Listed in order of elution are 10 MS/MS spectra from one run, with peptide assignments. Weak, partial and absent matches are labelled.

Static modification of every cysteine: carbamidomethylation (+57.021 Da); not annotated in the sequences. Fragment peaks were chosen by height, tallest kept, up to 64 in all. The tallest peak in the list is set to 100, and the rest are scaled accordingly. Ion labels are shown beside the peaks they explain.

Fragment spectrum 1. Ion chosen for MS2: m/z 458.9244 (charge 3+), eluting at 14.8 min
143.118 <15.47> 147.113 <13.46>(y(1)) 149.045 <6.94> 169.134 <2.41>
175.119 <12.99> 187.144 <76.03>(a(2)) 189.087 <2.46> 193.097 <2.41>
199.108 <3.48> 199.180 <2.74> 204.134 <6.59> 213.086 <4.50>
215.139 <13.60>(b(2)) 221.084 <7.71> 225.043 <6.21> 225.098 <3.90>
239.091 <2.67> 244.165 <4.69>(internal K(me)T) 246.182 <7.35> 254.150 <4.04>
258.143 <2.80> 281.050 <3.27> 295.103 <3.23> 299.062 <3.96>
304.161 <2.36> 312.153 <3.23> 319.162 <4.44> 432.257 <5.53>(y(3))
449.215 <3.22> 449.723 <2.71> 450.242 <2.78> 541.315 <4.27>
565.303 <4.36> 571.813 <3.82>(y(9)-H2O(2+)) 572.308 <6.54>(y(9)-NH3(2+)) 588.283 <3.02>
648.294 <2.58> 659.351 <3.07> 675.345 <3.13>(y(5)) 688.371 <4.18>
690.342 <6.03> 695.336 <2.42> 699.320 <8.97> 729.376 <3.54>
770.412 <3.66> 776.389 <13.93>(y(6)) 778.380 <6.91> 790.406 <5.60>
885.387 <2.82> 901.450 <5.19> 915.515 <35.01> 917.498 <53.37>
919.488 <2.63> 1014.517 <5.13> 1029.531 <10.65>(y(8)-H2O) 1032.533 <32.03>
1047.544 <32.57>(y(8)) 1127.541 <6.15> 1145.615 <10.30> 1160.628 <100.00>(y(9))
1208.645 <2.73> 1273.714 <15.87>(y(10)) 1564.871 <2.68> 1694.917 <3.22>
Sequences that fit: {"TLIEK(me)TNEERK": "moderate, 80%", "TLIE(me)KTNEERK": "very weak, 10%"}
Organism: Homo sapiens

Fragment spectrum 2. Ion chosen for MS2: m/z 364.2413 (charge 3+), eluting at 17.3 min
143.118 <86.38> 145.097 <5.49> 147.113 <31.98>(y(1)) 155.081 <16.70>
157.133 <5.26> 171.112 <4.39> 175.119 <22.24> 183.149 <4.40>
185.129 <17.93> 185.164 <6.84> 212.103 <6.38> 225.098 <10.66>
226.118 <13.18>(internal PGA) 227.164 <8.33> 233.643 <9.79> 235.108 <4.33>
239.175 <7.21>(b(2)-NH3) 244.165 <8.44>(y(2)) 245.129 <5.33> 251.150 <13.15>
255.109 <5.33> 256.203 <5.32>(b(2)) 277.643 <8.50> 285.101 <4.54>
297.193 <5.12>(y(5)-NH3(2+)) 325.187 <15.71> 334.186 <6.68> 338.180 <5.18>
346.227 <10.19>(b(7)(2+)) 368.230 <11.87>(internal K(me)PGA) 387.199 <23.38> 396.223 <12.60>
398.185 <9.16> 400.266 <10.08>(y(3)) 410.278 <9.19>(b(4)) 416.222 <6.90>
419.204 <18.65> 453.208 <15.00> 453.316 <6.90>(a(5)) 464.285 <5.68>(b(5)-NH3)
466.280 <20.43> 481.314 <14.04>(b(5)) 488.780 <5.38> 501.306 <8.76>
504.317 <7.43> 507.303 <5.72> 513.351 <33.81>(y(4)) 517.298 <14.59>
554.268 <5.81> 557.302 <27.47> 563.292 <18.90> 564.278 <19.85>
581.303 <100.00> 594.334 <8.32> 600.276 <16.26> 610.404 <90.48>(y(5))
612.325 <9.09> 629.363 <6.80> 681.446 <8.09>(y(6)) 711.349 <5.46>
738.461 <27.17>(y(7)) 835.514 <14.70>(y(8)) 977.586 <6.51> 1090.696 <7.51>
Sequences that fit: {"LK(me)PGAPLRPK": "strong, 85%"}
PTMs: methylation on K2 | Theoretical neutral mass: 1089.7022 Da | Organism: Homo sapiens

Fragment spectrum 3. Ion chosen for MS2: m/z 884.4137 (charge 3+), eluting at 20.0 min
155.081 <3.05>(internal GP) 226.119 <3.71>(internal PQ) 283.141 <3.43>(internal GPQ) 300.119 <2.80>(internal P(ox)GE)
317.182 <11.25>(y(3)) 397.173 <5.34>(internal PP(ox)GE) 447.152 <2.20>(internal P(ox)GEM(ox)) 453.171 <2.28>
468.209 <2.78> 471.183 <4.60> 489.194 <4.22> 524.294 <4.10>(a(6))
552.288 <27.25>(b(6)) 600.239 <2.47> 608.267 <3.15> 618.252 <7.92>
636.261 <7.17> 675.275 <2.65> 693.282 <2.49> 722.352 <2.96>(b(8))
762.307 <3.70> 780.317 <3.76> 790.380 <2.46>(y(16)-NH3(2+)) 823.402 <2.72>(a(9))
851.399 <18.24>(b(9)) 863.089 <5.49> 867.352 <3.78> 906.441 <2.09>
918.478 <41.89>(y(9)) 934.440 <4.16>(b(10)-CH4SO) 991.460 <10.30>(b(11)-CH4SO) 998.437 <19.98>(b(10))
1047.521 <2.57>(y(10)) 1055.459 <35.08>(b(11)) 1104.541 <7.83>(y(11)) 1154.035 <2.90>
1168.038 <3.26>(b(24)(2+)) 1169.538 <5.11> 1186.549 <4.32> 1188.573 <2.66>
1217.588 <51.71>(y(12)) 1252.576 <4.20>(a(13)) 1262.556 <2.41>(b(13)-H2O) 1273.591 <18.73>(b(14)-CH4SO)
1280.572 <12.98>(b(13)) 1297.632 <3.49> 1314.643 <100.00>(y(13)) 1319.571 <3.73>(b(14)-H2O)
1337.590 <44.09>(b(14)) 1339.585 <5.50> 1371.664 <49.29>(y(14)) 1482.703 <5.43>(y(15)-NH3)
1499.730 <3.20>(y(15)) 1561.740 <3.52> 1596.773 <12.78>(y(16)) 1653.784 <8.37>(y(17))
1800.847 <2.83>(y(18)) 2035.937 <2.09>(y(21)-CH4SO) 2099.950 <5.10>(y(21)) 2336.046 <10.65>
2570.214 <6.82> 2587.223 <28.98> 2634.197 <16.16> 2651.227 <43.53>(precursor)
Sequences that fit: {"RGPP(ox)GAP(ox)GEM(ox)GPQGPP(ox)GEP(ox)GFRGAP(ox)GK": "moderate, 65%"}

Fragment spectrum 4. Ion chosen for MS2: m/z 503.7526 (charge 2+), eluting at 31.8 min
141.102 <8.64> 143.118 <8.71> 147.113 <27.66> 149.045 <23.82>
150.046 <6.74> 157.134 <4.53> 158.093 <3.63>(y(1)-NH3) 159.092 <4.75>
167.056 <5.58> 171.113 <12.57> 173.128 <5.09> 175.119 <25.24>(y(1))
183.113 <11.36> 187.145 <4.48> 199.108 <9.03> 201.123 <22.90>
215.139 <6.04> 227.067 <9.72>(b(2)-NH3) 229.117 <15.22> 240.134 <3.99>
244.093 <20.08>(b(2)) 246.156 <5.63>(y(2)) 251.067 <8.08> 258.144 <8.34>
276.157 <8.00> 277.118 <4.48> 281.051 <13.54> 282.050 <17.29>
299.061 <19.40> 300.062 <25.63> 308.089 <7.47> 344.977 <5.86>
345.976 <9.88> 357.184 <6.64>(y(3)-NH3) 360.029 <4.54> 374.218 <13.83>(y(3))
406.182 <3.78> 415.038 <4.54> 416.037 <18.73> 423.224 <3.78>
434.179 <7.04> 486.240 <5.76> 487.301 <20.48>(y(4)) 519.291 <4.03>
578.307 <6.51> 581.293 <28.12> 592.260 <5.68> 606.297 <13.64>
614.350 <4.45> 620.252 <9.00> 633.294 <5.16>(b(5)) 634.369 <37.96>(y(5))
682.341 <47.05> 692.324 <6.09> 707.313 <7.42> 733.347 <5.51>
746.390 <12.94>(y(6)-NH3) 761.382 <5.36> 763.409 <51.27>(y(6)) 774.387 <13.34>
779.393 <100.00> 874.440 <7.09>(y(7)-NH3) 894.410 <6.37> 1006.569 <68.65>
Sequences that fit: {"N(deam)QEFLQAR": "moderate, 75%", "NQ(deam)EFLQAR": "very weak, 25%"}
Organism: Homo sapiens

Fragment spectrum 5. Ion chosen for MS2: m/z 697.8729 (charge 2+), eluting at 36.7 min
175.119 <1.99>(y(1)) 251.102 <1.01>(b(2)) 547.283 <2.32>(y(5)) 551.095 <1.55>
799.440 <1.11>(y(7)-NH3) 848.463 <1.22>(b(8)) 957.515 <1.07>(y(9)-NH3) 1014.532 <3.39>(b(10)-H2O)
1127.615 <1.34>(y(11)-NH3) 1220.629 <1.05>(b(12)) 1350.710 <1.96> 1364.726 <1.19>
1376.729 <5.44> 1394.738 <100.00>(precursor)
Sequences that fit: {"YSLGSALRPSTSR": "strong, 90%"}
PTMs: none | Theoretical neutral mass: 1393.7314 Da | Organism: Homo sapiens

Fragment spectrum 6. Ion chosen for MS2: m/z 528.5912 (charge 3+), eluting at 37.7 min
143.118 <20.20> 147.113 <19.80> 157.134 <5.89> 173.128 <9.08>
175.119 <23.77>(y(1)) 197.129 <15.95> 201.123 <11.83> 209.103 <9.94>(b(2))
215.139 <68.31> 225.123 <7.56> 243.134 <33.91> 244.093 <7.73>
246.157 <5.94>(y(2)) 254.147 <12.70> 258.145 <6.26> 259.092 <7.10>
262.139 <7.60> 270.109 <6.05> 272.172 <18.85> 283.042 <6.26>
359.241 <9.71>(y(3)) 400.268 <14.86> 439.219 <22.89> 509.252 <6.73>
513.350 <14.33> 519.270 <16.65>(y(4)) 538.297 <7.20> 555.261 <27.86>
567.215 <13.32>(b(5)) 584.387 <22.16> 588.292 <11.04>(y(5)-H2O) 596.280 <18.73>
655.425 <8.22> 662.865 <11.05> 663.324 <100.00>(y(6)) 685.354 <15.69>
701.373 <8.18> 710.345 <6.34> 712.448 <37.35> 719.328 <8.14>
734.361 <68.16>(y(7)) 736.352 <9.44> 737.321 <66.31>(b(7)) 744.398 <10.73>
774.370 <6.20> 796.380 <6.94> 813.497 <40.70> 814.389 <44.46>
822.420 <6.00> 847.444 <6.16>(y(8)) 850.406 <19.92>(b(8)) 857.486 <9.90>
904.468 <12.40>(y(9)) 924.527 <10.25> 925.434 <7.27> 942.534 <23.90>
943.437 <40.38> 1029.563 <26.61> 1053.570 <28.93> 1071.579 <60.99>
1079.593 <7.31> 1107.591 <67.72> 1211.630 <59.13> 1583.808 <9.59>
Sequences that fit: {"AHN(deam)QDLGLAGSCLAR": "moderate, 70%", "AHNQ(deam)DLGLAGSCLAR": "very weak, 25%"}
Organism: Homo sapiens

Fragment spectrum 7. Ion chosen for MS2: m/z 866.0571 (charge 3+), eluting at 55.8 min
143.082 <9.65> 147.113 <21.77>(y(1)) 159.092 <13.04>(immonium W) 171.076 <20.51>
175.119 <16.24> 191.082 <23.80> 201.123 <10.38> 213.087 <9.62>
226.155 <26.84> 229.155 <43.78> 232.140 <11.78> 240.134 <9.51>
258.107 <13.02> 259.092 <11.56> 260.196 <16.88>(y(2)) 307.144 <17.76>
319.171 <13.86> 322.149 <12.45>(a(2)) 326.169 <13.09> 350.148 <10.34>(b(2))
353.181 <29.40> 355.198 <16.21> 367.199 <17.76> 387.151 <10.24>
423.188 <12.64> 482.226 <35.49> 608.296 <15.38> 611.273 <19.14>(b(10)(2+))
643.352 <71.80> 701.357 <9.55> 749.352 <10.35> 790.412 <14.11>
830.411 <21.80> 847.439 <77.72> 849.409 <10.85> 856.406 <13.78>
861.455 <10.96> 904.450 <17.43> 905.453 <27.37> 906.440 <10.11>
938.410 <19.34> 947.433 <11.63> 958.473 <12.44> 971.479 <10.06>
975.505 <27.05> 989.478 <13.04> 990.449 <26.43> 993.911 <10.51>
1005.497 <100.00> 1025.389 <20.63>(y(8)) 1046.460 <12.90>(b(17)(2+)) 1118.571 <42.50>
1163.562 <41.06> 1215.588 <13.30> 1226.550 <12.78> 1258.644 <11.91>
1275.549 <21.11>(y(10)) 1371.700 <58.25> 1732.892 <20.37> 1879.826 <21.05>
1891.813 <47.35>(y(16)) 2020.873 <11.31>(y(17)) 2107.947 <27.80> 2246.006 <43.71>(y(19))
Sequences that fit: {"YWPKEPGEYAVHIMCDDEDIK via the M+1 peak": "moderate, 75%"}

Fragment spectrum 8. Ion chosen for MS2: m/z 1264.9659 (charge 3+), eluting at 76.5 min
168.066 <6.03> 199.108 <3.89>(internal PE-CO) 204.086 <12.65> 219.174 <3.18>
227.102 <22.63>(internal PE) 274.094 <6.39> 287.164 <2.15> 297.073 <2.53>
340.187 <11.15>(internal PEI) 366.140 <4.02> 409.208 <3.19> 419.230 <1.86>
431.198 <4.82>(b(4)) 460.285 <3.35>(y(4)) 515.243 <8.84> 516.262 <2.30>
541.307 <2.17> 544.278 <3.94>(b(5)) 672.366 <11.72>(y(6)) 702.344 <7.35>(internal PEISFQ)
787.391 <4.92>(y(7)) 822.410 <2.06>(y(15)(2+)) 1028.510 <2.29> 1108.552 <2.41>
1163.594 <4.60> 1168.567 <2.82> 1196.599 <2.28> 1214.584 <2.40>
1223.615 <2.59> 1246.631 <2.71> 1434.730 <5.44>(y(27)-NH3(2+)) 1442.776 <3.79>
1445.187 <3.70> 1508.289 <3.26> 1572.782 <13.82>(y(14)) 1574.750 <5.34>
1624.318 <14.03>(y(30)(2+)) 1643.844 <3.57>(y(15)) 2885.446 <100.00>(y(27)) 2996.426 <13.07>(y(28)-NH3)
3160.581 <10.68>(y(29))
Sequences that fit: {"GFPEISFQPSSAVVVTWESVAPYQGPSRDPDQKGK via the M+2 peak": "strong, 90%"}
PTMs: none | Theoretical neutral mass: 3789.8639 Da | Organism: Homo sapiens

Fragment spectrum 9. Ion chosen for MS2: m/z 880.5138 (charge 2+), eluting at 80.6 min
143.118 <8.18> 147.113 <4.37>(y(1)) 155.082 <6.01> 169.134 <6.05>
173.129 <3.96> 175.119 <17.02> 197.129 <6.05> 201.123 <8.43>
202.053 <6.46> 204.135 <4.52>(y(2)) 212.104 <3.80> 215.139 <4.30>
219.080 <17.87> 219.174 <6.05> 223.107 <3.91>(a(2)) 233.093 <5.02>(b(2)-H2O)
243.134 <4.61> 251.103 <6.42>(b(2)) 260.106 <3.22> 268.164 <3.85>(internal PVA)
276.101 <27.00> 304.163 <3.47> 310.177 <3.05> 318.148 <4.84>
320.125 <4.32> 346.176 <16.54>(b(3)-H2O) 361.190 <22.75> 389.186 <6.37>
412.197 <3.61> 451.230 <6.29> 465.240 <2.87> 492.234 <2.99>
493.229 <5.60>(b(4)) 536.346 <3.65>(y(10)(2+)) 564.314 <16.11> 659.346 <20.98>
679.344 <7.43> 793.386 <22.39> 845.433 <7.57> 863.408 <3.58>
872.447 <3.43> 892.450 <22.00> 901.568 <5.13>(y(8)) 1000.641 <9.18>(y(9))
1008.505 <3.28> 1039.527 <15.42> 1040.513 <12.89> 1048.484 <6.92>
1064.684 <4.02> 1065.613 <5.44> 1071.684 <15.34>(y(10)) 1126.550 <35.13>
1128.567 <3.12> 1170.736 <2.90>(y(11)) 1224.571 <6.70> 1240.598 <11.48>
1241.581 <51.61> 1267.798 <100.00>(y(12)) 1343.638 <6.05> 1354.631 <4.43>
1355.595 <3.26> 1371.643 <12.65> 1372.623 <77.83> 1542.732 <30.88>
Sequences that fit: {"YSLEPVAVELK(me)SLLGK": "moderate, 70%", "YSLEPVAVE(me)LKSLLGK": "very weak, 10%"}
Organism: Homo sapiens

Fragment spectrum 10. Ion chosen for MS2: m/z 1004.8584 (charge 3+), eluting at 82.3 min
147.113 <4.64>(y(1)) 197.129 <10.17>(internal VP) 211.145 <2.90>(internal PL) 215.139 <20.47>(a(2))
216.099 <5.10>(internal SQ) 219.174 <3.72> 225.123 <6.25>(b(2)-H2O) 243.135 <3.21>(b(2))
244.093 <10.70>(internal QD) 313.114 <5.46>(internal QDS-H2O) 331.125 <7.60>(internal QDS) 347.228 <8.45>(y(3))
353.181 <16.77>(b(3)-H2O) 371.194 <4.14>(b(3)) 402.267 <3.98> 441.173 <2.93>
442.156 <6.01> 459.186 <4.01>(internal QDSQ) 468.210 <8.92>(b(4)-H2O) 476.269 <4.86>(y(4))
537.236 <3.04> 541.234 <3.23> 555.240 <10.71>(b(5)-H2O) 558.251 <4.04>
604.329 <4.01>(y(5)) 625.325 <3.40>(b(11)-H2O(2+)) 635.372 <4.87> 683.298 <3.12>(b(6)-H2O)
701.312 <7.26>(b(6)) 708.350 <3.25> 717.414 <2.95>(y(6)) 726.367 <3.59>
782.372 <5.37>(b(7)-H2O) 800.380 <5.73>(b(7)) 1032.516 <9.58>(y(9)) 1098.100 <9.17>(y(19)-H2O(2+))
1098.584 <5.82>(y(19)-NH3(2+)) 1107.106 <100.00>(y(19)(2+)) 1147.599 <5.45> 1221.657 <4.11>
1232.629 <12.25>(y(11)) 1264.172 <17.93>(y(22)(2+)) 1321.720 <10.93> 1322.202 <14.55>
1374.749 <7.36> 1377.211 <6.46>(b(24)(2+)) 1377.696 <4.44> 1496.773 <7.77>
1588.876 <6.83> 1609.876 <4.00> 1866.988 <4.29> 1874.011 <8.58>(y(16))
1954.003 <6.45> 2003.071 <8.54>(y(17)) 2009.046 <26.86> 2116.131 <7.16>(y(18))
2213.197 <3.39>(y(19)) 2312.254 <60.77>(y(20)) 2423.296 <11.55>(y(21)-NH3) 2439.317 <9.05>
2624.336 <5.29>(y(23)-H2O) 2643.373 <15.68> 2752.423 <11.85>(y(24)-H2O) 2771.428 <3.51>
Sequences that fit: {"EIQDSQVPLEKETLK(ac)SLGEEIQESLK": "weak, 55%", "EIQDSQVPLEK(ac)ETLKSLGEEIQESLK": "very weak, 30%"}
Organism: Homo sapiens

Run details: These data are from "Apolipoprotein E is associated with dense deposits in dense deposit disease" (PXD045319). The sample was taken from Homo sapiens. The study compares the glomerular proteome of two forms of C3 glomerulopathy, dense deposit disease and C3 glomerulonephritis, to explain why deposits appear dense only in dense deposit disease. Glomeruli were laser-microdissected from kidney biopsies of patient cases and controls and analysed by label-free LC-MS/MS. FFPE kidney sections; glomeruli laser-microdissected, heat-extracted in Tris/zwittergent, reduced (TCEP), alkylated, trypsin/LysC digested; nanoLC C18 80-min gradient, DDA on Orbitrap Exploris 480 or Q Exactive HF. Experimental condition: material: laser-microdissected glomeruli (FFPE kidney biopsy); clinical group: C3 glomerulonephritis. Proteolysis: trypsin.